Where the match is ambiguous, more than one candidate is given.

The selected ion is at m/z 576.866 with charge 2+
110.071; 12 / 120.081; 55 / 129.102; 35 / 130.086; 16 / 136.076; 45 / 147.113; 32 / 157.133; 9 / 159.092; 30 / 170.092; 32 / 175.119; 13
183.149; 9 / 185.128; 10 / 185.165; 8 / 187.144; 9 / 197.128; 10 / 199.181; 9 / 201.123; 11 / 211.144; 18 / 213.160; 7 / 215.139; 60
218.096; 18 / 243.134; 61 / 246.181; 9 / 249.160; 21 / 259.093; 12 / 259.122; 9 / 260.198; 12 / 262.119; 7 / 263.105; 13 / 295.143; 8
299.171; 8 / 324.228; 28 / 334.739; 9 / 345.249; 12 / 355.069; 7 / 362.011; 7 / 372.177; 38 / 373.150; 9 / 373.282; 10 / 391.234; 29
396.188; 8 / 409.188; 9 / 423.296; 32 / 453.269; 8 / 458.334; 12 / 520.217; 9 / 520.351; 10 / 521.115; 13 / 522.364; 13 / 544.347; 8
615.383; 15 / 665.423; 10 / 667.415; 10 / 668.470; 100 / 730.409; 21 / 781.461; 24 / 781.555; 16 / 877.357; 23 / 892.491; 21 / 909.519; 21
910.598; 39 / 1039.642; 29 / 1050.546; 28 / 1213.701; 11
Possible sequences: {"IEEIPLIVVK": 0.99}
Modifications: none
Molecular formula: C55H97N11O15
Matched intensity: 44%
Cleavages seen: 8 of 9
Order taken from the database: P5-L6
Assignments: 129.102 -> y1-H2O; 130.086 -> y1-NH3; 147.113 -> y1; 215.139 -> a2; 243.134 -> b2; 246.181 -> y2; 324.228 -> internal-IPL; 334.739 -> y6 2+; 345.249 -> y3; 372.177 -> b3; 423.296 -> internal-PLIV; 453.269 -> internal-EIPL; 458.334 -> y4; 522.364 -> internal-PLIVV; 668.470 -> y6; 781.555 -> y7; 910.598 -> y8; 1039.642 -> y9
Probable second peptide in the scan: NMQNFFLLK [z=2] - 260.198 -> y2; 373.282 -> y3; 520.351 -> y4; 667.415 -> y5; 781.461 -> y6; 909.519 -> y7

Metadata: The digestion used trypsin. The measurements were made on Orbitrap Exploris 480.